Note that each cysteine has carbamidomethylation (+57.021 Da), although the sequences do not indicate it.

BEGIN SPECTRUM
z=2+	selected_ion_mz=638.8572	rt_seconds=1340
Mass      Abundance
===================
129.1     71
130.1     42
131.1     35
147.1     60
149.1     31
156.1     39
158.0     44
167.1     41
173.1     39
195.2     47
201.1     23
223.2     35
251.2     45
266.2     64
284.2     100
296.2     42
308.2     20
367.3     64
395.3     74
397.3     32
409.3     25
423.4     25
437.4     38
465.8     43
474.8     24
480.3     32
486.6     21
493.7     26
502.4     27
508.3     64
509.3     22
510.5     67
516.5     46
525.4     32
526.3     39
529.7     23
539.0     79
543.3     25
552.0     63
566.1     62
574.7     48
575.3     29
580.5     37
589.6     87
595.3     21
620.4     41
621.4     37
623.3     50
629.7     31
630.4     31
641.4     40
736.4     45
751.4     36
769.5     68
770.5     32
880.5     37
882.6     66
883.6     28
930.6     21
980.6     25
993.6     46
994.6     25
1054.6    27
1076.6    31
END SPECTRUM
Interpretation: VTGHLKDELHK (secure, 99%)
Mods: none
Chemical formula: C56H93N17O17
Calculated monoisotopic mass: 1275.6935 Da
Intensity explained: 46%
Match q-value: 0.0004
Measured neutral mass: 1275.700 Da
Residues whose order the peaks leave open: none
Explained peaks: 129.1 y1-H2O+ | 147.1 y1+ | 173.1 a2+ | 201.1 b2+ | 266.2 y2-H2O+ | 284.2 y2+ | 395.3 b4+ | 397.3 y3+ | 508.3 b5+ | 510.5 y8++ | 526.3 y4+ | 539.0 y9++ | 589.6 y10++ | 629.7 parent-H2O++ | 641.4 y5+ | 751.4 b7+ | 769.5 y6+ | 770.5 y6+ M+1 | 880.5 b8+ | 882.6 y7+ | 883.6 y7+ M+1 | 993.6 b9+ | 994.6 b9+ M+1 | 1076.6 y9+

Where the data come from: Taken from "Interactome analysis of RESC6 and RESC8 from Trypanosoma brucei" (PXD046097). Sample species: Trypanosoma brucei. The study asks how the organizer protein RESC14 shapes protein interactions within the RNA editing substrate binding complex in Trypanosoma brucei mitochondria. RESC6 and RESC8 were TurboID-tagged in a RESC14 RNAi background, biotinylated mitochondrial proteins were pulled down with streptavidin, and the parental 29-13 cells served as the negative control. The sample: strain: procyclic form 29-13; material: mitochondrial extract; extract: streptavidin pulldown of biotinylated proteins; genotype: RESC8-TurboID, RESC14 RNAi. The digesting enzyme was trypsin. Acquired on Orbitrap Fusion Lumos with HCD. The fragment scans are low resolution (about ±0.5 m/z).